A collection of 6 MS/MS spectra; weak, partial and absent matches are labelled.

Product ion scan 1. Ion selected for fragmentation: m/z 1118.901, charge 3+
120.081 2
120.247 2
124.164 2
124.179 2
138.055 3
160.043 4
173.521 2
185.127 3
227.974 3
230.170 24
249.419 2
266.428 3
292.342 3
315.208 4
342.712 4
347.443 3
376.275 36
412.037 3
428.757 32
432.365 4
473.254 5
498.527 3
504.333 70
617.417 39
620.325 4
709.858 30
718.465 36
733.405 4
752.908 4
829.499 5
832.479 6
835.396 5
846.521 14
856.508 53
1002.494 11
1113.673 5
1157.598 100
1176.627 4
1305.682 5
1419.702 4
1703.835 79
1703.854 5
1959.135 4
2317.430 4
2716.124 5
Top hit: (tmt)-RLLEDGEDFNLGDALDSSNSMQTIQK(tmt), very likely
Formula: C136[13C]8H234N36[15N]2O51S
Bonds covered: 9 of 25
Fragment assignments:
m/z 120.081: Imm-F
m/z 185.127: AL internal
m/z 230.170: intact tag
m/z 376.275: y1
m/z 428.757: b5++
m/z 504.333: y2
m/z 617.417: y3
m/z 709.858: b10++
m/z 718.465: y4
m/z 829.499: y5-NH3
m/z 846.521: y5
m/z 856.508: b5
m/z 1157.598: b8
m/z 1703.835: b13

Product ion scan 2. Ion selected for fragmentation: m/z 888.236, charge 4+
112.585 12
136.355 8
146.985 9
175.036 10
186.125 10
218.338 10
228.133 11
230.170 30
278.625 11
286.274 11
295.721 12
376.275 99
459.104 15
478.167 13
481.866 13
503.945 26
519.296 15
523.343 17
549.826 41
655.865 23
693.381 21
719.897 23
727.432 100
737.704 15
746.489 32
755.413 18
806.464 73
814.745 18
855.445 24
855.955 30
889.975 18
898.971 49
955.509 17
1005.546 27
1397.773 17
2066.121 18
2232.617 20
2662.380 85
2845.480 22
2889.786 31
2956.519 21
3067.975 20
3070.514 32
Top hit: (tmt)-RTGPAATTLPDGAAAESLVESSEVAVIGFFK(tmt), very likely
Formula: C153[13C]8H259N37[15N]2O50
Bonds covered: 10 of 30
Fragment assignments:
m/z 230.170: intact tag
m/z 376.275: y1
m/z 523.343: y2
m/z 549.826: b9++
m/z 655.865: b11++
m/z 719.897: b13++
m/z 727.432: y4
m/z 755.413: b14++
m/z 855.445: b16++
m/z 855.955: b16++ M+1
m/z 898.971: b17++
m/z 955.509: b18++

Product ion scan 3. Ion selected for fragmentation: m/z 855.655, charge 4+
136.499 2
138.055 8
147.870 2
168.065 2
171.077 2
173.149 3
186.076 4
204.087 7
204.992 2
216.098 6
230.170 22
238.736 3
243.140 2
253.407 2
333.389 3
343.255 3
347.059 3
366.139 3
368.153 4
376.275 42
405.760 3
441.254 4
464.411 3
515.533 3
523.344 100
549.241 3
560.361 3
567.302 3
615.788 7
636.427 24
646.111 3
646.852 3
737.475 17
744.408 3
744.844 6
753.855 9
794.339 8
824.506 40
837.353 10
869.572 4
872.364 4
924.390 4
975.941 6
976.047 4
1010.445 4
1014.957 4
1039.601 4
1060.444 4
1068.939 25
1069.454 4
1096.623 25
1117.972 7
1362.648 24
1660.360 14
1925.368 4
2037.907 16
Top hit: (tmt)-LTRYS(ph)QGDDDGSSSSGGSSVAGSQSTLFK(tmt), toss-up; alternatively (tmt)-LT(ph)RYSQGDDDGSSSSGGSSVAGSQSTLFK(tmt), long shot
The doubt is over which residue is modified.
Fragment assignments for the leading candidate:
m/z 216.098: SQ internal
m/z 230.170: intact tag
m/z 343.255: b1
m/z 376.275: y1
m/z 523.344: y2
m/z 615.788: b8++
m/z 636.427: y3
m/z 737.475: y4
m/z 753.855: b12-H3PO4++
m/z 824.506: y5
m/z 837.353: b13-H2O++
m/z 924.390: b15-H2O++
m/z 1039.601: y7
m/z 1068.939: b19-NH3++
m/z 1096.623: y8
m/z 1117.972: b20-H2O++
m/z 1362.648: b10-H3PO4

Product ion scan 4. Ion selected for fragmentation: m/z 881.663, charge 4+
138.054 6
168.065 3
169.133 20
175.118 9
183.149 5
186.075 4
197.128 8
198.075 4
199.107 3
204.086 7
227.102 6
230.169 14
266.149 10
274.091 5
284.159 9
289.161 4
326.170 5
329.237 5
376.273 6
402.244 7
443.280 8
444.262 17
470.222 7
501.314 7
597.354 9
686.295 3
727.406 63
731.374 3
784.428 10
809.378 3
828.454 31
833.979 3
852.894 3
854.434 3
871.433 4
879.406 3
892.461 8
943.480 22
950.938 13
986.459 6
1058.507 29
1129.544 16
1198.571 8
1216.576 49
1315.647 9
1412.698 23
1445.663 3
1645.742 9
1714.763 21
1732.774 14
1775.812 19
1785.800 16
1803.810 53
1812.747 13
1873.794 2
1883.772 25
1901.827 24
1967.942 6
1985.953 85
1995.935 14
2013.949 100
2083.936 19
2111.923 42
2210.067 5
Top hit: (tmt)-VDGETAS(ph)DSESRAESAPLPVSADDTPEVLNR, toss-up; alternatively (tmt)-VDGETASDS(ph)ESRAESAPLPVSADDTPEVLNR, long shot; alternatively (tmt)-VDGETASDSES(ph)RAESAPLPVSADDTPEVLNR, long shot
The doubt is over which residue is modified.
Fragment assignments for the leading candidate:
m/z 169.133: PV-CO internal
m/z 175.118: y1
m/z 197.128: PV internal
m/z 199.107: TP internal
m/z 227.102: PE internal
m/z 230.169: intact tag
m/z 266.149: PVS-H2O internal
m/z 284.159: PVS internal
m/z 289.161: y2
m/z 326.170: PEV internal
m/z 329.237: b1
m/z 402.244: y3
m/z 444.262: b2
m/z 470.222: PVSAD internal
m/z 501.314: y4
m/z 727.406: y6
m/z 731.374: b5
m/z 828.454: y7
m/z 871.433: b7-H3PO4
m/z 943.480: y8
m/z 950.938: b17-H3PO4++
m/z 986.459: b8-H3PO4
m/z 1058.507: y9
m/z 1129.544: y10
m/z 1198.571: y11-H2O
m/z 1216.576: y11
m/z 1315.647: y12
m/z 1412.698: y13
m/z 1445.663: b12-H3PO4
m/z 1645.742: b14-H3PO4
m/z 1732.774: b15-H3PO4
m/z 1803.810: b16-H3PO4
m/z 1812.747: b15-H2O
m/z 1883.772: b16-H2O
m/z 2013.949: b18-H3PO4
m/z 2083.936: a18
m/z 2111.923: b18
m/z 2210.067: b20-H3PO4

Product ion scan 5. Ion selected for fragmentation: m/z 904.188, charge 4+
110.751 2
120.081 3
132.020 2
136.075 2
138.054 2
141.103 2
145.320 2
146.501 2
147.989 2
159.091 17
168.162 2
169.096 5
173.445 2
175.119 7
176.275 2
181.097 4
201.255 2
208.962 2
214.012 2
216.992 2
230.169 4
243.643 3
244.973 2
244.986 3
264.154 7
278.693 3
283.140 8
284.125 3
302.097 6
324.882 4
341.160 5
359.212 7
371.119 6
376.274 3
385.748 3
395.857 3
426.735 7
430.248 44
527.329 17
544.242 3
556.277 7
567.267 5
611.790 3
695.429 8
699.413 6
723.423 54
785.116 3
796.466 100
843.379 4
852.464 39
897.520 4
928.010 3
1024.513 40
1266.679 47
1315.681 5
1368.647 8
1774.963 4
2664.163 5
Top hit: (tmt)-EAPPVEGDSEGAMWTAVFDEPANSTPTAPGVVR, very likely
Formula: C155[13C]4H242N39[15N]O54S
Bonds covered: 12 of 32
Fragment assignments:
m/z 120.081: Imm-F
m/z 141.103: AP-CO internal
m/z 159.091: Imm-W
m/z 169.096: AP internal
m/z 175.119: y1
m/z 230.169: intact tag
m/z 283.140: PAN internal
m/z 302.097: EGD internal
m/z 359.212: b1
m/z 430.248: b2
m/z 527.329: y5
m/z 695.429: a5
m/z 699.413: y7
m/z 723.423: b5
m/z 796.466: y8
m/z 852.464: b6
m/z 897.520: y9
m/z 1024.513: b8
m/z 1266.679: y13
m/z 1368.647: b12

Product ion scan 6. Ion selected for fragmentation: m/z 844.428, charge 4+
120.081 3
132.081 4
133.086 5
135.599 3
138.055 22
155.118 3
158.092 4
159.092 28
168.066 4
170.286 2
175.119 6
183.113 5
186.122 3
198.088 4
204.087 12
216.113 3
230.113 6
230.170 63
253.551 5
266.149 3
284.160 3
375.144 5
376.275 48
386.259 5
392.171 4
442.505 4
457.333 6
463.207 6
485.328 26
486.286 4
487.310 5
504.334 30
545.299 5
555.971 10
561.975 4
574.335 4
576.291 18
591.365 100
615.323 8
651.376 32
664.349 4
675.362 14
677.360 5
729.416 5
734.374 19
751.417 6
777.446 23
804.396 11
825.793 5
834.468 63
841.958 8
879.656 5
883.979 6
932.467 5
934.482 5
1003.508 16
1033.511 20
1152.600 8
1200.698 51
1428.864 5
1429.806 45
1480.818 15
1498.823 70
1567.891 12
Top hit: (tmt)-GAGAELK(tmt)DTQS(ph)PSTC(cam)SEGLLGWSQK(tmt), likely; alternatively (tmt)-GAGAELK(tmt)DTQSPS(ph)TC(cam)SEGLLGWSQK(tmt), long shot
The doubt is over which residue is modified.
Fragment assignments for the leading candidate:
m/z 159.092: Imm-W
m/z 230.113: TQ internal
m/z 230.170: intact tag
m/z 376.275: y1
m/z 486.286: b4
m/z 487.310: y2-NH3
m/z 504.334: y2
m/z 574.335: y3-NH3
m/z 591.365: y3
m/z 615.323: b5
m/z 651.376: b9++
m/z 777.446: y4
m/z 834.468: y5
m/z 841.958: b13-H3PO4++
m/z 932.467: b14-H2O++
m/z 1200.698: b8
m/z 1429.806: b10
m/z 1498.823: b11-H3PO4

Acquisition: The sample is from Homo sapiens. Protease for the digest: trypsin. Note that the instrument was Q Exactive. These are deconvoluted peaks, so an ion of higher charge, the precursor included, can appear at its 1+ m/z.